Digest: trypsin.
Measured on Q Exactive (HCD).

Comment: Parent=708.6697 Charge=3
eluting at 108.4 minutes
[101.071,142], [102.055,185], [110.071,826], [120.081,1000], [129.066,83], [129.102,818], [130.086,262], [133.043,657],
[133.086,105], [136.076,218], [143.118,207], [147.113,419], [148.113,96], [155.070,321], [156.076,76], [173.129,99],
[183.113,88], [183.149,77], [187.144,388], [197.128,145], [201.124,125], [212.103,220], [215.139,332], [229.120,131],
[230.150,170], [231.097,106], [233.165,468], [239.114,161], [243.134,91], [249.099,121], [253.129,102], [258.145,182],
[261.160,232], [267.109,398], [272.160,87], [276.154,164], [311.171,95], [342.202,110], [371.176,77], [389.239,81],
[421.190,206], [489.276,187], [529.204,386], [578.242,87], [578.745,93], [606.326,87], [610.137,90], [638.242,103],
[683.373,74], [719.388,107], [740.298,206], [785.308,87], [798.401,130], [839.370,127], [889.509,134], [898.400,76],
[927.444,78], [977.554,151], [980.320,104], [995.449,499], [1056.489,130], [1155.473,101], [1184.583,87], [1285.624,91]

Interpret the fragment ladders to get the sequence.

The neutral mass calculated from the precursor m/z 708.6697 and charge 3+ is 2122.987 Da.

y series | from C-terminus | start H2O + H+ (19.018):
y1 147.113: +128.095 = K
y2 276.154: +129.041 = E
y3 389.239: +113.085 = L/I
y5 683.373: +294.134 = a gap consistent with F + F
y6 798.401: +115.028 = D
y7 927.444: +129.043 = E
y8 1056.489: +129.045 = E
y9 1184.583: +128.094 = K
y10 1285.624: +101.041 = T
From the last y ion to the whole peptide (MH+): 838.37 = a stretch of undetermined residues

The b series goes from the N-terminus, and its starting value is a proton (1.007):
b2 267.109: +266.102 = a gap, perhaps E + H
b4 529.204: +262.095 = a gap, perhaps D + F, or M + M
b6 740.298: +211.094 = a gap, perhaps N + P
b7 839.370: +99.072 = V

Reading, N- to C-terminus: {266.102}{262.095}{211.094}VTKEED{294.134}LEK (unresolved stretches are given as masses). Mass does not tell L from I, so L stands for either.

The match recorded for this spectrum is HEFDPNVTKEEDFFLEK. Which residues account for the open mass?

HE weighs 266.102, for the gap of 266.102.
FD weighs 262.095, for the gap of 262.095.
PN weighs 211.096, for the gap of 211.094.
FF weighs 294.137, for the gap of 294.134.
Total: 2122.985 Da calculated, 2122.987 Da from the precursor.

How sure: secure
Labelled peaks:
- Imm-E, 102.055
- Imm-H, 110.071
- Imm-F, 120.081
- y1-H2O, 129.102
- y1-NH3, 130.086
- y1, 147.113
- a2, 239.114
- b2-H2O, 249.099
- y2-H2O, 258.145
- b2, 267.109
- y2, 276.154
- int(PNV), 311.171
- y3, 389.239
- b4, 529.204
- y5, 683.373
- b6, 740.298
- y6, 798.401
- b7, 839.370
- y7, 927.444
- y8, 1056.489
- y9, 1184.583
- y10, 1285.624